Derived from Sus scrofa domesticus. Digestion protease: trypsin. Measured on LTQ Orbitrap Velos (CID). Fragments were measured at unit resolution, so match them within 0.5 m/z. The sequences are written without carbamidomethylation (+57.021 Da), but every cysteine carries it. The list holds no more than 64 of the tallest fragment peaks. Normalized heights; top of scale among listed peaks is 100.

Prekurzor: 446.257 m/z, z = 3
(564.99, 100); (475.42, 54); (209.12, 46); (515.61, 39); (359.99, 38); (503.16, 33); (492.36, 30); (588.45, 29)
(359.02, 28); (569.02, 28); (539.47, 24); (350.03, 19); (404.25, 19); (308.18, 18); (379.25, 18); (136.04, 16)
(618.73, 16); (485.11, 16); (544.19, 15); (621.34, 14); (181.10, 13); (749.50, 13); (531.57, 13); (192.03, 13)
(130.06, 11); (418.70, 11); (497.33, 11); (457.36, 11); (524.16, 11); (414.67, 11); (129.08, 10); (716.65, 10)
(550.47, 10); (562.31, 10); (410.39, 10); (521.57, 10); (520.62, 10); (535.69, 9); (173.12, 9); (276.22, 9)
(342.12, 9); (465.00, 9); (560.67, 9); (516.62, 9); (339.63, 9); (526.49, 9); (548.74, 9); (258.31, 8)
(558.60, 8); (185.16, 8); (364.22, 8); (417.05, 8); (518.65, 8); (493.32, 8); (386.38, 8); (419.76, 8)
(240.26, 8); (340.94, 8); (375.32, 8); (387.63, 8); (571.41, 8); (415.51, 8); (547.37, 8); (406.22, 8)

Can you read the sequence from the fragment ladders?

The precursor at m/z 446.257, charge 3+, has a neutral mass of 1335.749 Da.

y ladder, read from the C-terminal end, beginning with water plus a proton (19.018):
y2 276.22: +257.20 = a gap that may be A + W, or C(+57.02) + P, or E + K/Q, or R + T (this step gives no order)
y3 404.25: +128.03 = K/Q
y4 475.42: +71.17 = A
y5 588.45: +113.03 = L/I
From the end of the y ladder to the whole peptide (MH+): 748.31 = an unassigned stretch

b ions: N-terminus first, starting mass one proton (1.007):
b2 209.12: +208.11 = a gap that may be A + H (this step gives no order)
b3 308.18: +99.06 = V
b4 379.25: +71.07 = A
b5 492.36: +113.11 = L/I
b6 621.34: +128.98 = E
b7 749.50: +128.16 = K/Q

Sequence with mass gaps: {208.11}VALE(K/Q)LA(K/Q){257.20}. L stands for leucine or isoleucine, which have the same mass.

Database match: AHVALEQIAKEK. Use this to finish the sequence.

208.11 = AH (calculated 208.096)
257.20 = EK (calculated 257.138)
Total: 1335.751 Da calculated, 1335.749 Da from the precursor.

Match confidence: confident, 99%
Ion assignments: a2 181.10, b2 209.12, y2 276.22, b3 308.18, y6++ 359.02, b7++ 375.32, b4 379.25, y3 404.25, y4 475.42, b5 492.36, b5 isotope 493.32, y9++ 515.61, b10++ 531.57, y10++ 564.99, y5-NH3 571.41, y5 588.45, b6 621.34, b7 749.50